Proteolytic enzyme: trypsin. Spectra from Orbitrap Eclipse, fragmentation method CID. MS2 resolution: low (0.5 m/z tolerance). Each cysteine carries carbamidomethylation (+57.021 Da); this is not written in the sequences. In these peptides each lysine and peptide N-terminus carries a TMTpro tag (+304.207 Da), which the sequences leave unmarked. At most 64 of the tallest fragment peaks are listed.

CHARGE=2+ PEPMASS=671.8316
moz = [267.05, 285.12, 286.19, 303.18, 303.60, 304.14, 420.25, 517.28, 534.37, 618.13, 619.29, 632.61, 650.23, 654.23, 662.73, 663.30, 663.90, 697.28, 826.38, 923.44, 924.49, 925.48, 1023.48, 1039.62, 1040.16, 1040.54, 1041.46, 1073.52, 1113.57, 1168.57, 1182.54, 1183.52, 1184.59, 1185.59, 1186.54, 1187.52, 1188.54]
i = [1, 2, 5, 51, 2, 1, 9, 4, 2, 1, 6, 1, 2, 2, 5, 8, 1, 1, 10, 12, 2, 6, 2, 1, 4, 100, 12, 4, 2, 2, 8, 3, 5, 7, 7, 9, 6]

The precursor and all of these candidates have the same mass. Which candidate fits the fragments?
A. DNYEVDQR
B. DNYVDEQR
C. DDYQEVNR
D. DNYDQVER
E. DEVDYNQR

Selected: A, DNYEVDQR.

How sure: confident
Peaks accounted for: y2 at 303.18 | y7 at 923.44 | b1 at 420.25 | b4 at 826.38 | b5 at 925.48 | b6 at 1040.54 | b7 at 1168.57 | y2-NH3 at 286.19 | b6-NH3 at 1023.48 | precursor-H2O²⁺ at 662.73 | y7 M+1 at 924.49 | b6 M+1 at 1041.46